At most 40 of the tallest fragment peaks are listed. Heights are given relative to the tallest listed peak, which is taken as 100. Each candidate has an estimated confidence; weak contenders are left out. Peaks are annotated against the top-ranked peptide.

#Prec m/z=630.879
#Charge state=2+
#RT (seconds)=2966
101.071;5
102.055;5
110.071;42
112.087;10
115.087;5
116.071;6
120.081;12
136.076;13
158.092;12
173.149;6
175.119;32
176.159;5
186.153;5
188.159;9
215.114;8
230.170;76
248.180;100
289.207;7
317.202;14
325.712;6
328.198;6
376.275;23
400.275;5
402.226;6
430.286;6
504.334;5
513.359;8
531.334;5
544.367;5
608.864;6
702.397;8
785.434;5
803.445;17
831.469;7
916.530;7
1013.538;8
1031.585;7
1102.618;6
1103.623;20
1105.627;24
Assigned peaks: 175.12: y1; 831.47: y8; 317.20: b1; 430.29: b2; 531.33: b3; 702.40: b5; 803.45: b6; 916.53: b7; 158.09: y1-NH3; 215.11: y2-NH3; 328.20: y3-NH3; 785.43: b6-H2O; 289.21: a1; 112.09: imm. R-NH3; 230.17: tag ion
Rank 1: [TMT6plex]-SLTGNTILGR
Probability: 0.99
Bond coverage: 7 of 9
Neutral mass: 1259.743 Da

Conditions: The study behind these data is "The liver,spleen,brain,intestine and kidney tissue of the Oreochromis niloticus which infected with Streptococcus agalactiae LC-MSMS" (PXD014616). Source species: Oreochromis niloticus niloticus. Sample details: fraction: 10. Cleavage enzyme: trypsin. The instrument was Q Exactive, and the fragmentation method was HCD.